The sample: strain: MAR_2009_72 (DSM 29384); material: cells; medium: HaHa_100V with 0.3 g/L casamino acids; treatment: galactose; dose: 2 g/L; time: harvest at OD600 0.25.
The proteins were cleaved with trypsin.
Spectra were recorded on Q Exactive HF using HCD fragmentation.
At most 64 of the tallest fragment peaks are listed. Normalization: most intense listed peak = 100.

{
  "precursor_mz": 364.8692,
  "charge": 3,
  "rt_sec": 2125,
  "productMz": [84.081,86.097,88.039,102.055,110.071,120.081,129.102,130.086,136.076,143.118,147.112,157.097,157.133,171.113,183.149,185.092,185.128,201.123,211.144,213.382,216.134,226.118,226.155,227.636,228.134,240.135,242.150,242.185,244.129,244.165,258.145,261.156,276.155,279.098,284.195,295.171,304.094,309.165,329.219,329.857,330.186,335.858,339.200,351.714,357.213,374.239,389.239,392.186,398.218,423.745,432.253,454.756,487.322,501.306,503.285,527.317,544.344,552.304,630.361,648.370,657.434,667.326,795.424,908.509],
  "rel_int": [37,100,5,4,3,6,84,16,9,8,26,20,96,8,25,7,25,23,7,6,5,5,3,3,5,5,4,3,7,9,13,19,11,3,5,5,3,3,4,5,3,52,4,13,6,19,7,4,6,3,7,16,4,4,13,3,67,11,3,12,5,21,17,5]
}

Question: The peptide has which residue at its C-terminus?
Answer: Residue: lysine (K).

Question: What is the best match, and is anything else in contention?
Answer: SPLKDYLEK - 0.99

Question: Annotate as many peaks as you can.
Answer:
84.081	Imm-K-NH3
86.097	Imm-L/I
88.039	Imm-D
102.055	Imm-E
129.102	y1-H2O
130.086	y1-NH3
136.076	Imm-Y
147.112	y1
157.097	a2
185.092	b2
258.145	y2-H2O
276.155	y2
335.858	y8^3
357.213	internal LKD
389.239	y3
398.218	y6^2
454.756	y7^2
503.285	y8^2
552.304	y4
667.326	y5
795.424	y6
908.509	y7